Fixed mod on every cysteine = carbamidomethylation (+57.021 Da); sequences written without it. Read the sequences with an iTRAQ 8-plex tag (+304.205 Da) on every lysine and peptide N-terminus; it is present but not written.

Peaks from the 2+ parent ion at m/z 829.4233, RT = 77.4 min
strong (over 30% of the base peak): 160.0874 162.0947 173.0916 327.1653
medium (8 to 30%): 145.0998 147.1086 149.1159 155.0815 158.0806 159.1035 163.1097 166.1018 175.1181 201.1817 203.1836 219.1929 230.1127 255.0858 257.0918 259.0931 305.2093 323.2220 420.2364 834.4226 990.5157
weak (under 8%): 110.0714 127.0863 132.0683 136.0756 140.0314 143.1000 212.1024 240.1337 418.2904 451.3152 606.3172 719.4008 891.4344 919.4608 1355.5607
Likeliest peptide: DWIDGVLNNPGPG
Posterior probability: 0.99
Other contenders: nothing close
Mods: only the fixed ones; Molecular formula: C67[13C]7H112N19[15N]O23; Source protein: Azurocidin (AZU1, P20160); Residues: 237-249; Taxon: Homo sapiens; Termini: one end was not made by the enzyme; Residues whose order the peaks leave open: G5-V6, L7-N9, P12-G13
What each peak is: 173.0916: y2, 230.1127: y3, 327.1653: y4, 420.2364: b1, 606.3172: b2, 719.4008: b3, 834.4226: b4, 990.5157: b6, 155.0815: y2-H2O, 212.1024: y3-H2O, 305.2093: whole tag

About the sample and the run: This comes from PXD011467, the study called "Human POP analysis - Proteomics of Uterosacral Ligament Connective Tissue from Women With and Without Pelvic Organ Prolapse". The sample material stems from Homo sapiens. Tissue ground in liquid nitrogen, extracted in SDS/DTT/Tris buffer at 95 °C with sonication, tryptic digestion, iTRAQ labelling, LC-MS/MS on a Q Exactive. Experimental condition: material: uterosacral ligament connective tissue. Cleavage enzyme: trypsin. Spectra were acquired on Q Exactive.